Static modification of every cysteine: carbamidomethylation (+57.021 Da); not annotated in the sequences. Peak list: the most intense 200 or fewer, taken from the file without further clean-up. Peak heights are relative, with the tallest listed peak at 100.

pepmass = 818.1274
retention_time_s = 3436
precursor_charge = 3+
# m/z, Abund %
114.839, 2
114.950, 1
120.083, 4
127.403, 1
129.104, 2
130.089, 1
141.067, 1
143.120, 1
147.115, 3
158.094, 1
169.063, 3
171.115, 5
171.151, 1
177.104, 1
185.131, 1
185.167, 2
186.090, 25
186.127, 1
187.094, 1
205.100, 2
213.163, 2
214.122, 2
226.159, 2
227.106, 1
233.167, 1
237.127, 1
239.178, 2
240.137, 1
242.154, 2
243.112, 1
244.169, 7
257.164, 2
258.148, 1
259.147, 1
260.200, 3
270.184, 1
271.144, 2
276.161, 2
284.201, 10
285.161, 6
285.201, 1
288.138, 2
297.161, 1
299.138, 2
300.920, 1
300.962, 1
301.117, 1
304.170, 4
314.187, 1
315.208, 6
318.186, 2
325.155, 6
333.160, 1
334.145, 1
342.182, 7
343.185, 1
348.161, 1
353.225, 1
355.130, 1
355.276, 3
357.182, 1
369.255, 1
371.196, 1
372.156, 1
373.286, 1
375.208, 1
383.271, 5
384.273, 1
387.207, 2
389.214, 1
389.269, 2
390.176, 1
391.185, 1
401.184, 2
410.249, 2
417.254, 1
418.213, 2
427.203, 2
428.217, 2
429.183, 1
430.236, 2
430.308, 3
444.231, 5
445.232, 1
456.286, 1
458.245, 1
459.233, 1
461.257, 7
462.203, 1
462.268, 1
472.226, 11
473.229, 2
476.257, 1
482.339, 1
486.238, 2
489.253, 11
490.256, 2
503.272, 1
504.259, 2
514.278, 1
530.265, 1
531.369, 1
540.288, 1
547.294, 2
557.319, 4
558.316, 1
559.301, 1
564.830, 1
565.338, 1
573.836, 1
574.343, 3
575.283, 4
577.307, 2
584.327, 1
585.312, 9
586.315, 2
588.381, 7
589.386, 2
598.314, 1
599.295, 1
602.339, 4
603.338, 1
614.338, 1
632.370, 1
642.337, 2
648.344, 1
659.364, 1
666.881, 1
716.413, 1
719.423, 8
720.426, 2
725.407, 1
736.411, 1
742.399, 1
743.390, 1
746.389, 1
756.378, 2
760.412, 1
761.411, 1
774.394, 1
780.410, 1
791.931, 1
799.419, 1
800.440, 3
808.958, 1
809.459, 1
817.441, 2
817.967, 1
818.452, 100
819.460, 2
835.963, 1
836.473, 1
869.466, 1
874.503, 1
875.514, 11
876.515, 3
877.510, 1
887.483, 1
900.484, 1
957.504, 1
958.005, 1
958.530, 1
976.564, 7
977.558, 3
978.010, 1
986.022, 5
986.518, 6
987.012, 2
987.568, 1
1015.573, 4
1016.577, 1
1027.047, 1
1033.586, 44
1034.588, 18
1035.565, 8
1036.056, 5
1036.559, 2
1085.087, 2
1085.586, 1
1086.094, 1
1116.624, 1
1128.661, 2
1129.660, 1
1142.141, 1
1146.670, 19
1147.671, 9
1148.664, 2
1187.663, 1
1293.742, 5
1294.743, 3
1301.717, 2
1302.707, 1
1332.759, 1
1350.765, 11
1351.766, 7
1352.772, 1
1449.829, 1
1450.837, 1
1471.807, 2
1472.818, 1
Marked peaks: y1 +K at 147.115; y2 +E at 276.161; y3 +D at 391.185; y5 +KL at 632.370; y6 +E at 761.411; y7 +I at 874.503; y9 +EI at 1116.624; y10 +A at 1187.663; y11 +N at 1301.717; y13 +GI at 1471.807; y13^2 at 736.411; y14^2 +Q at 800.440; y15^2 +A at 835.963; y16^2 +E at 900.484; y17^2 +N at 957.504; y18^2 +G at 986.022; y19^2 +V at 1035.565; y20^2 +V at 1085.087; b2 +VA at 171.115; b3 +L at 284.201; b4 +V at 383.271; b5 +V at 482.339; y1-18 at 129.104; y1-17 at 130.089; y2-18 at 258.148; y14-17^2 at 791.931; y19-17^2 at 1027.047; a2 at 143.120; a4 at 355.276; b3 M+1 at 285.201; b4 M+1 at 384.273; y17^2 M+1 at 958.005; y18^2 M+1 at 986.518; y18^2 M+2 at 987.012; y20^2 M+1 at 1085.586; y20^2 M+2 at 1086.094; y13 M+1 at 1472.818
Possible peptides:
1. VALVVGNEAQGINAEIIEKLDEK (good, 90%)
Elemental formula: C107H182N28O37
Theoretical neutral mass: 2451.3221 Da
Precursor mass error: +15.6 ppm
Intensity explained: 13%
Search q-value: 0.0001
Taxon: Brochothrix thermosphacta
Precursor neutral mass: 2451.360 Da
Order not fixed by the main ion series: V1-A2, G11-I12, E15-I16, K19-L20

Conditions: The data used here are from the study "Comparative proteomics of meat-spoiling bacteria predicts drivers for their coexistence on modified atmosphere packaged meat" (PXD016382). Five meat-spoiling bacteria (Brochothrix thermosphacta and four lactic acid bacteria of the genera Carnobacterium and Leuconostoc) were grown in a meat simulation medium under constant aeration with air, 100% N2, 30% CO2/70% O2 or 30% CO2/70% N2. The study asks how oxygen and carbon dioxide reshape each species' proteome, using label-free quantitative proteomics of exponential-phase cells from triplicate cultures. Recorded for this sample: material: bacterial cells; medium: meat simulation medium; time: exponential growth phase. Protease: trypsin. Fragment spectra were generated by HCD and measured on Q Exactive HF-X.